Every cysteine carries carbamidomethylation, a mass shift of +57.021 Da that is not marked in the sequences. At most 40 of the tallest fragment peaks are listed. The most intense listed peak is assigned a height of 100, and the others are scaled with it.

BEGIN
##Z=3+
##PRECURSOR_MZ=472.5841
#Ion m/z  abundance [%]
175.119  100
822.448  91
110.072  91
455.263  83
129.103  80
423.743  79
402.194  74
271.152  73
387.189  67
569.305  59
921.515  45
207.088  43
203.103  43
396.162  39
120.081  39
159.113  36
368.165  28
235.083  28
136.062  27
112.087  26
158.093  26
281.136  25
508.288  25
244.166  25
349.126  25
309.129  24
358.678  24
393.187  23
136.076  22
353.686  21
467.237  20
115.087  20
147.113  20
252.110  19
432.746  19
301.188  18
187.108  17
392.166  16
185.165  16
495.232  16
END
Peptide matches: {"VSGGGHVSQVYAVR": "fairly high, 90%"}
Elemental formula: C61H98N20O19
Share of listed intensity explained: 36%
Bond coverage: 5 of 13
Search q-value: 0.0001
Species: Neurospora crassa
Measured neutral mass: 1414.730 Da
Order taken from the database: V1-S2, G3-H6, S8-V10, Y11-V13
Interpreted peaks: 175.119 -> y1, 508.288 -> y4, 822.448 -> y7, 921.515 -> y8, 187.108 -> b2, 495.232 -> b6, 158.093 -> y1-NH3, 159.113 -> a2, 467.237 -> a6, 252.110 -> internal-GGH, 309.129 -> internal-GGGH, 110.072 -> Imm-H, 112.087 -> Imm-R-NH3, 136.076 -> Imm-Y

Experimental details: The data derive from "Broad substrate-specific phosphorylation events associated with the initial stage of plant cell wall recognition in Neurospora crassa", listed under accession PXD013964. Sample origin: Neurospora crassa. Proteins were subjected to digestion with trypsin. The mass spectrometer was Q Exactive.